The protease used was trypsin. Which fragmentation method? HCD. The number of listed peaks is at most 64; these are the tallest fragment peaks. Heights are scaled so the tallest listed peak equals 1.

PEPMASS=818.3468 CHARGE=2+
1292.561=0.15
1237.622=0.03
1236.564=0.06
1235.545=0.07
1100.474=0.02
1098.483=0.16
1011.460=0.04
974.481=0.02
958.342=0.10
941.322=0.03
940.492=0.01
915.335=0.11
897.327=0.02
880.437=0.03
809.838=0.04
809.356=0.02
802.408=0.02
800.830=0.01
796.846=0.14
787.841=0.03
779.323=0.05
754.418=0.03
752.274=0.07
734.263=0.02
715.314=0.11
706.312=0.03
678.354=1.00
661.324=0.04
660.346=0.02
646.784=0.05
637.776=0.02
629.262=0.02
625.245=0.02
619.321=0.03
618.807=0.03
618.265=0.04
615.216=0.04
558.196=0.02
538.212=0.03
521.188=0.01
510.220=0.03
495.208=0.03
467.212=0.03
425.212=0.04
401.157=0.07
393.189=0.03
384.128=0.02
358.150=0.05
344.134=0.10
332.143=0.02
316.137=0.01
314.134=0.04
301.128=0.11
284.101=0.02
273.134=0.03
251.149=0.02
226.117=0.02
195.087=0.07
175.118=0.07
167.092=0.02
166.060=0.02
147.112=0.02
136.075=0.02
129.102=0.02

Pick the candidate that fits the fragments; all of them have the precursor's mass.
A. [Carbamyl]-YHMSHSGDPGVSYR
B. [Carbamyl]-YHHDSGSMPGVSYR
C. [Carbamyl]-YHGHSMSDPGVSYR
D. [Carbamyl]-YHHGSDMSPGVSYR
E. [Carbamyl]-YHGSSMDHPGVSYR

Which one? C, [Carbamyl]-YHGHSMSDPGVSYR.

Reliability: almost certain
Ion assignments:
ion	m/z
y1	175.118
y3	425.212
y6	678.354
y9	1011.460
y10	1098.483
y11	1235.545
y12	1292.561
y12 2+	646.784
y13 2+	715.314
b2	344.134
b3	401.157
b4	538.212
b5	625.245
b8	958.342
y6-H2O	660.346
y6-NH3	661.324
y12-H2O 2+	637.776
y13-H2O 2+	706.312
a2	316.137
a4	510.220
prec-NH3 2+	809.838
int HG-CO	167.092
int HG	195.087
int HGH	332.143
imm. Y	136.075